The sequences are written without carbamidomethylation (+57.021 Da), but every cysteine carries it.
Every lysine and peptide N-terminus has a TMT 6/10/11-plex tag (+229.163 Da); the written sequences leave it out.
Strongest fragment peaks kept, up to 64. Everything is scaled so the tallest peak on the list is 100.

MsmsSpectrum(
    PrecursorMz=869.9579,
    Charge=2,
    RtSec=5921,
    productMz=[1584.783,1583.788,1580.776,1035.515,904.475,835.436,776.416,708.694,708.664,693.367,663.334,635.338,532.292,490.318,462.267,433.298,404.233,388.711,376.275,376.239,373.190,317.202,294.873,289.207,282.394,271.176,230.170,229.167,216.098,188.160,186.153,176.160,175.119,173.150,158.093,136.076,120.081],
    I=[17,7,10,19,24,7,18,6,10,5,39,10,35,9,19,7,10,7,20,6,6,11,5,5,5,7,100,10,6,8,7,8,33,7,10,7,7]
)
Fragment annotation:
* 230.170 = cleaved tag
* 663.334 = b4
* 532.292 = b3
* 175.119 = y1
* 904.475 = b6
* 462.267 = y4
* 1035.515 = b7
* 776.416 = b5
* 317.202 = b1
* 635.338 = a4
* 158.093 = y1-NH3
* 404.233 = b2
* 271.176 = y2-NH3
* 835.436 = y7
* 216.098 = internal SQ
* 373.190 = internal QML
* 376.239 = a2
* 289.207 = a1
ID: SSQMLQMLESSLR
Confidence in the match: near certain
Other candidates: none close
Mods: only the fixed ones | Monoisotopic mass: 1737.8956 Da | Share of listed intensity explained: 69% | Cleavages seen: 9 of 12 | Protein match: Glycine N-acyltransferase-like protein (Gm4952, Q5FW57) | Protein positions: 6-18 | Species: Mus musculus | Measured neutral mass: 1737.901 Da | Stretches of unproven order: L8-E9, S10-L12

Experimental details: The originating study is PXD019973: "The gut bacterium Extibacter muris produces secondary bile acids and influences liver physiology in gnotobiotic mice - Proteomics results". The sample was obtained from Mus musculus. Sample details: material: liver. The protease here was trypsin. Acquisition instrument: Q Exactive HF.